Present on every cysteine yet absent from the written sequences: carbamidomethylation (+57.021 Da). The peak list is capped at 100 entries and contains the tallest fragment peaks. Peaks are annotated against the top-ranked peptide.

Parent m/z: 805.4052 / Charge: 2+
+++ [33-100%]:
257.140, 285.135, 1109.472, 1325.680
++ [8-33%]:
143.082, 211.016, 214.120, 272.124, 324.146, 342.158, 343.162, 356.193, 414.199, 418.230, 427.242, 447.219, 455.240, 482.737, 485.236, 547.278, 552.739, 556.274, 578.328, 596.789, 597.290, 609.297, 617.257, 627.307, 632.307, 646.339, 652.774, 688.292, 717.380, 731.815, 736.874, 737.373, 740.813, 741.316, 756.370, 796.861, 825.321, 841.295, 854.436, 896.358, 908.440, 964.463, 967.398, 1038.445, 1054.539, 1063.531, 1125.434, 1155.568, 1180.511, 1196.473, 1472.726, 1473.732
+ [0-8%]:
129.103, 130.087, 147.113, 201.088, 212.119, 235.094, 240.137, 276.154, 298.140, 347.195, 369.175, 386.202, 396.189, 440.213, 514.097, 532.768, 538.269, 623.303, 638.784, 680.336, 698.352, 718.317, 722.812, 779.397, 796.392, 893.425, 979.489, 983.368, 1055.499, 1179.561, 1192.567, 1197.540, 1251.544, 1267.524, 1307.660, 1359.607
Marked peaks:
y1-18	129.10
y1-17	130.09
internal AA	143.08
y1	147.11
internal AE	201.09
a2	257.14
internal EAA	272.12
y2	276.15
b2	285.14
b3-18	324.15
b3	342.16
y3	347.20
y4	418.23
b8^2+	447.22
b4	455.24
b9^2+	482.74
b5-18	538.27
y5	547.28
b11^2+	596.79
b11^2+ isotope	597.29
b12-18^2+	623.30
b12^2+	632.31
y6	646.34
y7	717.38
y14^2+	736.87
y14^2+ isotope	737.37
b7	756.37
prec-18^2+	796.39
y8	854.44
b8	893.43
b9	964.46
b10	1063.53
y11	1155.57
b11	1192.57
y13-18	1307.66
y13	1325.68
y14	1472.73
y14 isotope	1473.73
Peptide call: HFGITAEHAVEAAEK - secure, 99%
Modified residues: none
Monoisotopic mass: 1608.7896 Da
Bonds covered: 12 of 14
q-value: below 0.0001
Protein match: Transketolase (tkt, Q57BF3)
Protein's organism: Brucella abortus
Measured neutral mass: 1608.796 Da

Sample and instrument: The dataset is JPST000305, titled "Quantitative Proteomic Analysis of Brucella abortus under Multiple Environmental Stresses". Sample: Brucella abortus. Sample details: strain: 104-M; material: cells. The protease here was trypsin. The instrument used was Q Exactive.